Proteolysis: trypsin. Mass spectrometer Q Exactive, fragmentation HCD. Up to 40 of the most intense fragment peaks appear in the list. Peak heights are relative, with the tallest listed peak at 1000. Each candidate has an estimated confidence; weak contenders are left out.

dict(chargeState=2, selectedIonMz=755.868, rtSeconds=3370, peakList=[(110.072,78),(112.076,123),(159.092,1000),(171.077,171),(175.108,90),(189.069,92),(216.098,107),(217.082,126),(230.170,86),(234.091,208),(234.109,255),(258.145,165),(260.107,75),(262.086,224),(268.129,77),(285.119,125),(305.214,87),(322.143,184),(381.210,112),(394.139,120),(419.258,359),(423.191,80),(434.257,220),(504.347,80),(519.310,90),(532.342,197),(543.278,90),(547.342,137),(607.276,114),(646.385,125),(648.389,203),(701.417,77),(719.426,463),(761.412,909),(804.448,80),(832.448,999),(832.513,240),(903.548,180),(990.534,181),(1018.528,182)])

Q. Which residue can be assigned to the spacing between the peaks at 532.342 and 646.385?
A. A gap of 114.043 fits asparagine (N), residue mass 114.043.

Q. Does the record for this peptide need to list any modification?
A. Yes, it has a TMTpro tag on the N-terminus and carbamidomethylation on C8.

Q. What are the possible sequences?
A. {"[TMTpro]-NINDAWVC[Carbamidomethyl]TN": "99%"}

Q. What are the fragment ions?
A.
234.109,y(2)+
394.139,y(3)+
419.258,b(1)+
532.342,b(2)+
646.385,b(3)+
761.412,b(4)+
832.448,b(5)+
1018.528,b(6)+
216.098,y(2)-H2O+
217.082,y(2)-NH3+
504.347,a(2)+
990.534,a(6)+
234.091,int(C[Carbamidomethyl]T-CO)
260.107,int(VC[Carbamidomethyl])
262.086,int(C[Carbamidomethyl]T)
159.092,imm W
305.214,intact tag

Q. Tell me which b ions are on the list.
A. b1, b2, b3, b4, b5 and b6.